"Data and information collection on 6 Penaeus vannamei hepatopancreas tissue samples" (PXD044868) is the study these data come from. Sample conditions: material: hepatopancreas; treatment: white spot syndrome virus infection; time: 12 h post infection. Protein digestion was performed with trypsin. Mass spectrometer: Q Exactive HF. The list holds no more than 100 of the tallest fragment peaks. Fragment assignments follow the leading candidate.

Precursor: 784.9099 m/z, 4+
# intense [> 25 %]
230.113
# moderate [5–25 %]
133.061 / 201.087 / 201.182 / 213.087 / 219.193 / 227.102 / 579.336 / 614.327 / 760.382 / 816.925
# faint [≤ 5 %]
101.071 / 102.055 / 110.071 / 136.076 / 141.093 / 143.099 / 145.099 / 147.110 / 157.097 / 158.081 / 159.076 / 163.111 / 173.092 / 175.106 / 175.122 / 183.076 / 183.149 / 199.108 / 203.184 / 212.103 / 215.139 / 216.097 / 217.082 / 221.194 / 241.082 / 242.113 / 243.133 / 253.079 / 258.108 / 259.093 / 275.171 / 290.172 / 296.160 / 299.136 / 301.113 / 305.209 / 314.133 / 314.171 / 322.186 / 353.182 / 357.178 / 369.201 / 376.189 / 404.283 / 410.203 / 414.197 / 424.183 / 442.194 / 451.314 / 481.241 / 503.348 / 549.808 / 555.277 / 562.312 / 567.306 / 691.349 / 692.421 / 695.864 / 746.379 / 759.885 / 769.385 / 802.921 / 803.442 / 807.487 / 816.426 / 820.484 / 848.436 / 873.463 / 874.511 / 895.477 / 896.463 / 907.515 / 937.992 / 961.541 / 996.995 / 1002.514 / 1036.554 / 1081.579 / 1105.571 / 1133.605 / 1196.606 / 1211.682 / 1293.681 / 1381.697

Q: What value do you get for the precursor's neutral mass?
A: It comes to 3135.610 Da, via (m/z − 1.00728) × 4.

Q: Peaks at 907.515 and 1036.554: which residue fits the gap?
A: Measured gap 129.039 versus residue mass 129.043: a match to glutamate (E).

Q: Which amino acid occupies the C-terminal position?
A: Arginine, R.

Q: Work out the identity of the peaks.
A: 101.071: Imm-Q; 102.055: Imm-E; 110.071: Imm-H; 136.076: Imm-Y; 175.122: y1; 290.172: y5(2+); 314.133: internal PES; 369.201: y3; 404.283: b1; 442.194: internal PESQ; 503.348: b2; 549.808: b7(2+); 555.277: internal PESQL; 562.312: y5-NH3; 567.306: y10(2+); 579.336: y5; 614.327: b8(2+); 692.421: y6; 695.864: b9(2+); 760.382: b10(2+); 803.442: y7-NH3; 816.925: b11(2+); 820.484: y7; 873.463: b12(2+); 874.511: b5; 907.515: y8; 937.992: b13(2+); 961.541: b6; 1002.514: b14(2+); 1036.554: y9; 1133.605: y10

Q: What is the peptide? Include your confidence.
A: [+304.2054]-VVLEESHEYEIIEEPESQLPLGHR
How sure: high

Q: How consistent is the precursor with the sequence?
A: By calculation the m/z is 784.9081, which means an error of +2.4 ppm.

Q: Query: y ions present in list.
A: y1, y3, y5, y6, y7, y8, y9 and y10.